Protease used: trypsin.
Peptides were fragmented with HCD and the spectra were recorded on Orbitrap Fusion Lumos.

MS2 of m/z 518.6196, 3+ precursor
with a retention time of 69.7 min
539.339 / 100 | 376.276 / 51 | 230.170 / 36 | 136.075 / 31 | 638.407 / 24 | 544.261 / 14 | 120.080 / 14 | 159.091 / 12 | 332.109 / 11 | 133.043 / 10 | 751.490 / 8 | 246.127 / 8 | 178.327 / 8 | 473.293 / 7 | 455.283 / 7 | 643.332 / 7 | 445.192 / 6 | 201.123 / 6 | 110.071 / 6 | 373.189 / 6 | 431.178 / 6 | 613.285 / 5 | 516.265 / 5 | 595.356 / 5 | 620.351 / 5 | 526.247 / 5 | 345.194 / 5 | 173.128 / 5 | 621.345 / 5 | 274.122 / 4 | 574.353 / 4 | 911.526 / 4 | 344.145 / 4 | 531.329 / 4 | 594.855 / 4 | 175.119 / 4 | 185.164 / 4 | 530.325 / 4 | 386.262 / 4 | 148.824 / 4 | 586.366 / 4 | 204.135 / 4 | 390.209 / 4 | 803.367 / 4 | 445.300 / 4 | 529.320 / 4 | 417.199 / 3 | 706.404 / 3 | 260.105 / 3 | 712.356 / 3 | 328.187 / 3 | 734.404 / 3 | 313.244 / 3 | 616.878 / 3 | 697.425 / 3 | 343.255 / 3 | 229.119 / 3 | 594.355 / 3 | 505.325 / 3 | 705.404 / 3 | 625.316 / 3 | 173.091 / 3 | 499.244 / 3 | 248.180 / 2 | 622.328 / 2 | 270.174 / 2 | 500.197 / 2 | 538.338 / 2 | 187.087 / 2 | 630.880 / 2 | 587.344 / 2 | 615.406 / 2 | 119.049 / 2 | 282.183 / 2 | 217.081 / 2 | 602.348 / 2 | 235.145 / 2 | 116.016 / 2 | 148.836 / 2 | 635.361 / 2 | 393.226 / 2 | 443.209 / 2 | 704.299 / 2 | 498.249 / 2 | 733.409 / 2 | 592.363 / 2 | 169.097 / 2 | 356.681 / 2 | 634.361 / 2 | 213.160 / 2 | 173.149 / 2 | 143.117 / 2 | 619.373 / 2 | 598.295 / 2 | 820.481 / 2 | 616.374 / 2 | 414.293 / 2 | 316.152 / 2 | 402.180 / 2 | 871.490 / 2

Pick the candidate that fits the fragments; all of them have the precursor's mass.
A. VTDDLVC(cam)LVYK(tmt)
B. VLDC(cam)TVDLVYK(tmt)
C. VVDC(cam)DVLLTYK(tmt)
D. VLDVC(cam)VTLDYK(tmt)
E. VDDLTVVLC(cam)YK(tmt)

A = VTDDLVC(cam)LVYK(tmt). b and y ions with a match: 12 for A, 8 for B, 3 for C, 5 for D and 7 for E.

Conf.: near certain, 99%
Explained peaks:
- y1, 376.276
- y2, 539.339
- y2^2, 270.174
- y3, 638.407
- y4, 751.490
- y5, 911.526
- b2, 201.123
- b3, 316.152
- b4, 431.178
- b5, 544.261
- b6, 643.332
- b7, 803.367
- b5-H2O, 526.247
- b6-H2O, 625.316
- a2, 173.128
- a5, 516.265
- int LV-CO, 185.164
- int LV, 213.160
- int TD, 217.081
- int DL, 229.119
- int C(cam)L-CO, 246.127
- int VC(cam), 260.105
- int C(cam)L, 274.122
- int DLV, 328.187
- int TDD, 332.109
- int DDL, 344.145
- int LVC(cam), 373.189
- int TDDL, 445.192
- C(cam) immonium, 133.043
- Y immonium, 136.075
- intact tag, 230.170